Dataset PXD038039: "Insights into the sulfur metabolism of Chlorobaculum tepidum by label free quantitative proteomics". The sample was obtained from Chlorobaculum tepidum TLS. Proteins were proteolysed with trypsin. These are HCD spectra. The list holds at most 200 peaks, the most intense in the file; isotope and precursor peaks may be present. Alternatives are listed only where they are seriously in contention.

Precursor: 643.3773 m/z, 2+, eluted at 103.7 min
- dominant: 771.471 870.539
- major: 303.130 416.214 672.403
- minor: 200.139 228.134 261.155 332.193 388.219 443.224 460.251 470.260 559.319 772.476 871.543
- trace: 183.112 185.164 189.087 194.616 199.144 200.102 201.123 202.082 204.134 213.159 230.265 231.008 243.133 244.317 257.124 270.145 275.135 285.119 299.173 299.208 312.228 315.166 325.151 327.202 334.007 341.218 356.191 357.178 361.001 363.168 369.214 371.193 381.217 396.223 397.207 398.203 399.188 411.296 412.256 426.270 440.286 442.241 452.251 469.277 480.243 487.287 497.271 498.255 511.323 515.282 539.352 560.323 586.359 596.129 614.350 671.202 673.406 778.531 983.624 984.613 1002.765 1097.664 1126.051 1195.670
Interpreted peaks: 185.164 is internal LV-CO, 189.087 is b2+, 199.144 is internal VV, 200.102 is internal QA, 200.139 is internal NL-CO, 202.082 is internal SN, 204.134 is y2+, 213.159 is internal LV, 228.134 is internal NL, 257.124 is internal QAG, 261.155 is y3+, 275.135 is a3+, 285.119 is b3-H2O+, 299.173 is internal VQA, 303.130 is b3+, 312.228 is internal LVV, 315.166 is y4-NH3+, 327.202 is internal NLV, 332.193 is y4+, 341.218 is internal IVQ, 356.191 is internal VQAG, 388.219 is a4+, 398.203 is b4-H2O+, 399.188 is b4-NH3+, 411.296 is internal VVIV, 412.256 is internal IVQA, 416.214 is b4+, 426.270 is internal NLVV, 440.286 is internal VIVQ, 443.224 is y5-NH3+, 460.251 is y5+, 487.287 is a5+, 497.271 is b5-H2O+, 498.255 is b5-NH3+, 515.282 is b5+, 559.319 is y6+, 560.323 is y6+ isotope, 586.359 is a6+, 614.350 is b6+, 672.403 is y7+, 673.406 is y7+ isotope, 771.471 is y8+, 772.476 is y8+ isotope, 870.539 is y9+, 871.543 is y9+ isotope, 983.624 is y10+, 1097.664 is y11+
Candidate sequences:
#1 TSNLVVIVQAGGK (prob. 0.99)
Elemental formula: C56H100N16O18; Calculated mass: 1284.7402 Da; Intensity explained: 87%; From protein: Sulfur oxidation protein SoxY (soxY, Q8KDM9); Observed mass: 1284.740 Da